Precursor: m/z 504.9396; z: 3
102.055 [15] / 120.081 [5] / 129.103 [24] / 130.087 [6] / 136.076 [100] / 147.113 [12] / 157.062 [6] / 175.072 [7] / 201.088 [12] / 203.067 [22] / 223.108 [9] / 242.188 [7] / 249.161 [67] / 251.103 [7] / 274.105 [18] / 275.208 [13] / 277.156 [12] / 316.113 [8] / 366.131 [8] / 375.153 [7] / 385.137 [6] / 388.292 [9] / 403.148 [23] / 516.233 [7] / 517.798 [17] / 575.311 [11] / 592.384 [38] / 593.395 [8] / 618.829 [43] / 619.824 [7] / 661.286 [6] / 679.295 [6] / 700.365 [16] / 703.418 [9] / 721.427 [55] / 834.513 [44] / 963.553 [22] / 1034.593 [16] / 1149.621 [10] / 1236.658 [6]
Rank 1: LYSDAEIEGFLKK (firm, 99%)
Mods: none
Formula: C70H109N15O22
Error: +6.5 ppm
Protein's organism: Methanococcus maripaludis
Observed mass: 1511.797 Da
Order taken from the database: G9-F10
Matched peaks: 136.08 immonium Y, 249.16 a2, 721.43 y6, 834.51 y7, 618.83 y11^2+, 592.38 y5, 129.10 y1-H2O, 403.15 int SDAE, 203.07 int SD, 963.55 y8, 274.11 int SDA, 517.80 y9^2+, 1034.59 y9, 700.37 y12^2+, 102.06 immonium E, 275.21 y2, 201.09 int AE, 277.16 b2, 147.11 y1, 575.31 y10^2+, 1149.62 y10, 223.11 int YS-CO, 703.42 y6-H2O, 388.29 y3, 316.11 int DAE, 366.13 int YSD, 175.07 int SD-CO, 251.10 int YS, 242.19 int LK, 679.30 b6, 130.09 y1-NH3, 1236.66 y11, 661.29 b6-H2O, 120.08 immonium F

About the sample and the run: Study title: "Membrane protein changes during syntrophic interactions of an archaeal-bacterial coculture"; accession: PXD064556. The study covers Nitratidesulfovibrio vulgaris str. Hildenborough and Methanococcus maripaludis S2. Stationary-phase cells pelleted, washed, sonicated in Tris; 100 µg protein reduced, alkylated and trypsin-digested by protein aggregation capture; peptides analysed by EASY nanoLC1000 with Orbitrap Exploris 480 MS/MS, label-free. Recorded for this sample: material: whole cells; medium: CCMA medium, anaerobic, 37 °C; time: stationary phase. The protease used was trypsin. Tandem mass spectra were obtained on Orbitrap Exploris 480 by means of HCD fragmentation.